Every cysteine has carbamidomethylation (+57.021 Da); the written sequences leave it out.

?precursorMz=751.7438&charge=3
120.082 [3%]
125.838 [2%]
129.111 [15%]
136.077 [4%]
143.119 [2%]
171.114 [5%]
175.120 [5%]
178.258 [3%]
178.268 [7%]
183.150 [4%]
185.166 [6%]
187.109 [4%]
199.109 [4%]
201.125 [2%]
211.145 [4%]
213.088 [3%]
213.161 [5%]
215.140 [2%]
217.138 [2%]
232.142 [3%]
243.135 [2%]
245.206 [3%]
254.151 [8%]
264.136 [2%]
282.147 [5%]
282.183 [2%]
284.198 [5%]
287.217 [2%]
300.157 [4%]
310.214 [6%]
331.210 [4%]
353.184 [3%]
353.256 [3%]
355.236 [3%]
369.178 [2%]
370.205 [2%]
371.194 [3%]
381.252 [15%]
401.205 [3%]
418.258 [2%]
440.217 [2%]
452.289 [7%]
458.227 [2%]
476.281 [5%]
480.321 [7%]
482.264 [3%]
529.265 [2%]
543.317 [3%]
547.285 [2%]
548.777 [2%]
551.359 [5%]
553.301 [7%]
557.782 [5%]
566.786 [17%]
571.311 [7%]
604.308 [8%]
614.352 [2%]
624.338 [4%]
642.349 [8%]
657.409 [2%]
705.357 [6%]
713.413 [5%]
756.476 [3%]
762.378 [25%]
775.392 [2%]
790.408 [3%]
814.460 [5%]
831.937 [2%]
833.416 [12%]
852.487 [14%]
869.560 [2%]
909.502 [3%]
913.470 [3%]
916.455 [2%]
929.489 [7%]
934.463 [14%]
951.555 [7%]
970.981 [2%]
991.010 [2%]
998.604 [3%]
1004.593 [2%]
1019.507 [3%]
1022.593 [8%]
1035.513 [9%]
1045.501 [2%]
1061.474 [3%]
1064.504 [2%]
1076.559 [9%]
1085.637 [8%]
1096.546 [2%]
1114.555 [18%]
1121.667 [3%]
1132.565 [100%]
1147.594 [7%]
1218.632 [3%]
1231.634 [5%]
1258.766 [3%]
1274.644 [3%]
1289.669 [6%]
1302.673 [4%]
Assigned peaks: 175.120 -> y1 +R | 232.142 -> y2 +G | 331.210 -> y3 +V | 547.285 -> y5 +SE | 604.308 -> y6 +G | 705.357 -> y7 +T | 353.184 -> y7++ | 762.378 -> y8 +G | 833.416 -> y9 +A | 934.463 -> y10 +T | 1035.513 -> y11 +T | 1132.565 -> y12 +P | 566.786 -> y12++ | 1231.634 -> y13 +V | 1302.673 -> y14 +A | 401.205 -> b4 | 458.227 -> b5 +G | 571.311 -> b6 +I | 642.349 -> b7 +A | 852.487 -> b9 +PI | 951.555 -> b10 +V | 1022.593 -> b11 +A | 1121.667 -> b12 +V | 916.455 -> y10-H2O | 1114.555 -> y12-H2O | 557.782 -> y12-H2O++ | 254.151 -> b3-H2O | 440.217 -> b5-H2O | 553.301 -> b6-H2O | 624.338 -> b7-H2O | 543.317 -> a6 | 614.352 -> a7 | 143.119 -> int(GI-CO) | 171.114 -> int(GI) | 183.150 -> int(PI-CO) | 185.166 -> int(IV-CO) | 199.109 -> int(PT) | 201.125 -> int(SL) | 211.145 -> int(PI) | 213.161 -> int(IV) | 215.140 -> int(LE-CO) | 243.135 -> int(LE) | 282.147 -> int(LEG-H2O) | 282.183 -> int(IAP) | 284.198 -> int(IVA) | 300.157 -> int(LEG) | 310.214 -> int(PIV) | 371.194 -> int(EGIA) | 381.252 -> int(APIV) | 480.321 -> int(PIVAV) | 529.265 -> int(PTTAGT)
Rank 1: ASLEGIAPIVAVPTTAGTGSEVGR [99%]
PTMs: none
Elemental formula: C97H165N27O34
Precursor error: +3.7 ppm
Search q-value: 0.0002
Protein: Alcohol dehydrogenase 2 (RHE_CH02884, Q2K684)
Location: 169-192
Observed mass: 2252.210 Da

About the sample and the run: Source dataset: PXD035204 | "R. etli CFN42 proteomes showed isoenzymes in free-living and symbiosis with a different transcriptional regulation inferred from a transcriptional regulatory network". In terms of species, the sample is from Rhizobium etli CFN 42. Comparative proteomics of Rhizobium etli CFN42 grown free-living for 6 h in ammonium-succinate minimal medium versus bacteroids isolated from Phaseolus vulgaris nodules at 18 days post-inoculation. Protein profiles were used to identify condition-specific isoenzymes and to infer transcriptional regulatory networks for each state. Experimental condition: strain: CFN42; material: bacteroids from root nodules; setting: symbiosis with Phaseolus vulgaris; time: 18 days post-inoculation. Digestion protease: trypsin. Data were collected with HCD fragmentation on LTQ.